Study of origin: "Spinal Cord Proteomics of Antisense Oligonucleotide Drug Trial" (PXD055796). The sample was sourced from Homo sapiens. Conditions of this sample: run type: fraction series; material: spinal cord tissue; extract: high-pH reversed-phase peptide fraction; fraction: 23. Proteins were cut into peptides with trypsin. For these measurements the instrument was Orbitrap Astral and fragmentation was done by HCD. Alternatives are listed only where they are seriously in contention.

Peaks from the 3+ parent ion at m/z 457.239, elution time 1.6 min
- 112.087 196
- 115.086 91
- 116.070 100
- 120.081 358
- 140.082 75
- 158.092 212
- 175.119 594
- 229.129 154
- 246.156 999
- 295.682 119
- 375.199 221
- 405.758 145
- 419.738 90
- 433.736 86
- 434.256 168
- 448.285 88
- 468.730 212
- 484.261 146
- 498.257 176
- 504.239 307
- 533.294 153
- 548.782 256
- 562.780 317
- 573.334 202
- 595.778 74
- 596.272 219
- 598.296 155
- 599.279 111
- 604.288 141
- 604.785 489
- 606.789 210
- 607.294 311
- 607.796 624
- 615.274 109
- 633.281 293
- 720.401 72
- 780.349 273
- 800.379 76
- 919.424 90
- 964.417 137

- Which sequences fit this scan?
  {"[+304.2071]-ERFEEEAR": "near certain, 99%"}

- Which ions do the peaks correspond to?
  Imm-R-NH3 at 112.087, Imm-F at 120.081, y1-NH3 at 158.092, y1 at 175.119, y2-NH3 at 229.129, y2 at 246.156, b2++ at 295.682, y3 at 375.199, b4++ at 433.736, b1 at 434.256, y7++ at 468.730, b5++ at 498.257, y4 at 504.239, b6++ at 562.780, b2-NH3 at 573.334, b7++ at 598.296, y5-H2O at 615.274, y5 at 633.281, b3-NH3 at 720.401, y6 at 780.349, y7-NH3 at 919.424

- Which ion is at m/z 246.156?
  What appears at m/z 246.156 is y2, namely the last 2 residues (AR), charge 1+.

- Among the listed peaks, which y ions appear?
  y1, y2, y3, y4, y5, y6 and y7.

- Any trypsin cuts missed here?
  Number missed: 1, directly after R2.